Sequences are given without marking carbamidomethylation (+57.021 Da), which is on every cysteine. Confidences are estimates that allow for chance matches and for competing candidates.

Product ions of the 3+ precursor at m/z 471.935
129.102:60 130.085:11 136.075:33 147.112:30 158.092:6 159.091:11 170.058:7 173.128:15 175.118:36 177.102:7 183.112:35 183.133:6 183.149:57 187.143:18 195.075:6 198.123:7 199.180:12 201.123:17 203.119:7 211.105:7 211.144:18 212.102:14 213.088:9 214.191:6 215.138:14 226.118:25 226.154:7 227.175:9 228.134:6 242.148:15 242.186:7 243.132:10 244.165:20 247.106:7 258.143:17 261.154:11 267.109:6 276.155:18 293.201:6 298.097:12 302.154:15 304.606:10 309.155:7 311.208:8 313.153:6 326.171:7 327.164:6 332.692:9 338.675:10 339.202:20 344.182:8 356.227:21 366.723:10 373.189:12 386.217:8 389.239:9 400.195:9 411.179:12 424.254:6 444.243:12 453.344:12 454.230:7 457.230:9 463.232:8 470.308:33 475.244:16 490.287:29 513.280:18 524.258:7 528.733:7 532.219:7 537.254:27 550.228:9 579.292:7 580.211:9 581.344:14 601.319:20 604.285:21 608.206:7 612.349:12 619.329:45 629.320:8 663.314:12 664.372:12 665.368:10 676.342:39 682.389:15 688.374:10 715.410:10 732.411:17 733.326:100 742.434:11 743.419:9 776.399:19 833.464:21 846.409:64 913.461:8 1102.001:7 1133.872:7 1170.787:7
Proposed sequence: KINPQTLETLEK (firm)
Mods: none
Molecular formula: C62H108N16O21
Theoretical neutral mass: 1412.7875 Da
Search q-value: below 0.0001
Observed mass: 1412.783 Da
Peak identities: 147.112 -> y1, 276.155 -> y2, 389.239 -> y3, 490.287 -> y4, 619.329 -> y5, 732.411 -> y6, 833.464 -> y7, 242.186 -> b2, 356.227 -> b3, 581.344 -> b5, 682.389 -> b6, 513.280 -> b9++, 129.102 -> y1-H2O, 130.085 -> y1-NH3, 258.143 -> y2-H2O, 601.319 -> y5-H2O, 339.202 -> b3-NH3, 664.372 -> b6-H2O, 665.368 -> b6-NH3, 332.692 -> b6-H2O++, 214.191 -> a2, 309.155 -> int PQT-H2O, 326.171 -> int TLE-H2O, 327.164 -> int PQT, 344.182 -> int TLE

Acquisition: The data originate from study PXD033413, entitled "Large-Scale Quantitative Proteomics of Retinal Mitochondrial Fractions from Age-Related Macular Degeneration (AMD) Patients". The sample was prepared from Homo sapiens. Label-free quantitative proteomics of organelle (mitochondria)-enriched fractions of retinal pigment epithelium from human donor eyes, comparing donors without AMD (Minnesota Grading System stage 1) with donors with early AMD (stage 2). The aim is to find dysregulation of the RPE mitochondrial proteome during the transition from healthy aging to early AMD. Recorded for this sample: material: retinal pigment epithelium, organelle-enriched fraction; clinical group: no AMD (Minnesota Grading System stage 1). Digestion: trypsin. Instrument = Orbitrap Fusion Lumos.